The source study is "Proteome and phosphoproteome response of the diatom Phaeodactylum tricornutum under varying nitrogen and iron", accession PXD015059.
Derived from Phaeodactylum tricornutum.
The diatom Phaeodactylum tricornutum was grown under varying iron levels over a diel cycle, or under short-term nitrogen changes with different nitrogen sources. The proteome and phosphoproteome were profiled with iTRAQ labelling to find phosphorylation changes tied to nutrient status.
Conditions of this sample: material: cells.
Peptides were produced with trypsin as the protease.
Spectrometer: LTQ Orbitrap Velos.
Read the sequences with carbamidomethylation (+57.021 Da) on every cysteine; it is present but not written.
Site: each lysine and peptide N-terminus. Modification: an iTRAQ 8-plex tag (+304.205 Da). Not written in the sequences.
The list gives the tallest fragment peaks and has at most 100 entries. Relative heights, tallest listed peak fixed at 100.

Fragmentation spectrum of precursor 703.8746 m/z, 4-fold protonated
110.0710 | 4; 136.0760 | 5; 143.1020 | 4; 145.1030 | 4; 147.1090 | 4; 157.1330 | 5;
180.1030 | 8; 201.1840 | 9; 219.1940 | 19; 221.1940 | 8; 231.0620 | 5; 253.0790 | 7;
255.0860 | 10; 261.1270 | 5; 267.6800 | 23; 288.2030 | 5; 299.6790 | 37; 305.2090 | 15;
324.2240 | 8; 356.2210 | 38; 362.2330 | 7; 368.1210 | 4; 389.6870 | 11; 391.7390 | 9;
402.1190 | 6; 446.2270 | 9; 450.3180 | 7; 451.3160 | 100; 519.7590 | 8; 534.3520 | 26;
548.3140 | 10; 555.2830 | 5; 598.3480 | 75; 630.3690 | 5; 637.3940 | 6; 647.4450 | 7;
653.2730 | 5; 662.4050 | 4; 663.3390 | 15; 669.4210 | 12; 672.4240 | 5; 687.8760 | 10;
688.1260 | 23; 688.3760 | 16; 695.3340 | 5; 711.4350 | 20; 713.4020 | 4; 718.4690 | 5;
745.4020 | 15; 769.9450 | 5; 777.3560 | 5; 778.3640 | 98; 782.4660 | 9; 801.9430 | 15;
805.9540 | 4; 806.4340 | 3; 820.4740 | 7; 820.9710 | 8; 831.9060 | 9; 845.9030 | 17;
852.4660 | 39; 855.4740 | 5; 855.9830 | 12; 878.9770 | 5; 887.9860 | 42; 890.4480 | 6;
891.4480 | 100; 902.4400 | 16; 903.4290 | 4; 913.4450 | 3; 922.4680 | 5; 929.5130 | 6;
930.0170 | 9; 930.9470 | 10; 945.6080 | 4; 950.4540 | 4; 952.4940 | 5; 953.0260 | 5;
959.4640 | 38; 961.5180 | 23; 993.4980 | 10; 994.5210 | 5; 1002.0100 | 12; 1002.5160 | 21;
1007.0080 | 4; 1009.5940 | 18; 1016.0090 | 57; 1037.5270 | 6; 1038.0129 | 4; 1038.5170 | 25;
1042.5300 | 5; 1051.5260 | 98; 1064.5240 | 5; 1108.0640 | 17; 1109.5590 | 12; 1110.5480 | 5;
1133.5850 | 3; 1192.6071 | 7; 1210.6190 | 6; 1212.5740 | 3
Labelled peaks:
110.0710	imm(H)
231.0620	internal DD
261.1270	internal LM[Oxidation]
267.6800	y2-CH4SO++
299.6790	y2++
305.2090	whole tag
324.2240	y3-CH4SO++
356.2210	y3++
362.2330	b1
368.1210	internal DDH
391.7390	y4++
451.3160	y1
534.3520	y2-CH4SO
548.3140	b2
598.3480	y2
630.3690	y9++
663.3390	b3
687.8760	parent-CH4SO++++
688.1260	parent-CH4SO++++ iso1
688.3760	parent-CH4SO++++ iso2
711.4350	y3
713.4020	y11-CH4SO++
718.4690	y4-CH4SO
745.4020	y11++
769.9450	y12-CH4SO++
778.3640	b4
782.4660	y4
801.9430	y12++
845.9030	b12++
852.4660	y13++
855.9830	y14-CH4SO++
878.9770	y14-H2O++
887.9860	y14++
891.4480	b5
902.4400	b13++
929.5130	y15-CH4SO++
930.0170	y15-CH4SO++ iso1
930.9470	b14++
950.4540	b15-H2O++
959.4640	b15++
961.5180	y15++
1007.0080	b16-H2O++
1009.5940	y7
1016.0090	b16++
1038.5170	b6
1042.5300	b17-H2O++
1051.5260	b17++
1108.0640	b18++
1109.5590	b7
Candidate peptides:
* GWDDLFATLDDHIGGLALM[Oxidation]K, probability 99%
Mods: oxidation on M19 | Calculated mass: 2811.4727 Da | Precursor mass error: -1.2 ppm | Explained intensity: 77% | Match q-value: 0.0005 | Measured neutral mass: 2811.469 Da | Order not shown by the fragments: none